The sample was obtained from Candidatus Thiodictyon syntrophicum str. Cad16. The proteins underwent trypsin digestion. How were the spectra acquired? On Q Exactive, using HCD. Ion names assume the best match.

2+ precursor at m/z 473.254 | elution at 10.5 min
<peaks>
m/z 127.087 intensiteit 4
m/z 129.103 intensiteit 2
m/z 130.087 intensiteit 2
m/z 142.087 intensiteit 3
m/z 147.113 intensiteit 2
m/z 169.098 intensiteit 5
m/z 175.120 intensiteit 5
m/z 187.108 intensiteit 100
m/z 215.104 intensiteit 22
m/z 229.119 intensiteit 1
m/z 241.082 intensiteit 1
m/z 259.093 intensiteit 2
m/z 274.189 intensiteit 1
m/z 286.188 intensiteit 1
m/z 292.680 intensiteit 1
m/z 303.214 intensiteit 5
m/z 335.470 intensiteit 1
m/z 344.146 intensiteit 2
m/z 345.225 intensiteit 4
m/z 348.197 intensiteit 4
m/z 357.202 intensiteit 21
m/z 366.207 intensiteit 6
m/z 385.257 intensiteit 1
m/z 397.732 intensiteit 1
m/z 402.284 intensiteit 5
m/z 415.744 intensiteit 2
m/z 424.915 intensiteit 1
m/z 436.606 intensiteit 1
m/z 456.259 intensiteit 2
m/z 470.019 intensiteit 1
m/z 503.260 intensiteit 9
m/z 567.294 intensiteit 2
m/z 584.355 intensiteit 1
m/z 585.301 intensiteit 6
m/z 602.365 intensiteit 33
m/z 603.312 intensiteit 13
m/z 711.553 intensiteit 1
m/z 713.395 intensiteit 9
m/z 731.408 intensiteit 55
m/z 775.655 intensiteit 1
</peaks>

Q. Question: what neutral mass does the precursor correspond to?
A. M = (m/z − 1.00728) × 2 = 944.493 Da.

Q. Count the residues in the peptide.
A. Number of residues: 8.

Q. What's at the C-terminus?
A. Lysine, K.

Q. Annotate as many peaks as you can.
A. y1-H2O (129.103); y1-NH3 (130.087); y1 (147.113); a2 (187.108); b2 (215.104); int VE (229.119); int EE-H2O (241.082); int EE (259.093); y2-NH3 (286.188); y5-H2O^2 (292.680); y2 (303.214); b3 (344.146); y6-H2O^2 (357.202); y6^2 (366.207); y3-NH3 (385.257); y3 (402.284); y7^2 (415.744); int EAVR (456.259); y5-H2O (584.355); y5 (602.365); y6-H2O (713.395); y6 (731.408)

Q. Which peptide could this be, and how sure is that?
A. DVEEAVRK 99%

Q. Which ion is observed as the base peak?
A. It is a2 at m/z 187.108: the first 2 residues (DV), charge 1+, minus CO.

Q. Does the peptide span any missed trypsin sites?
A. Uncut after R7; total 1.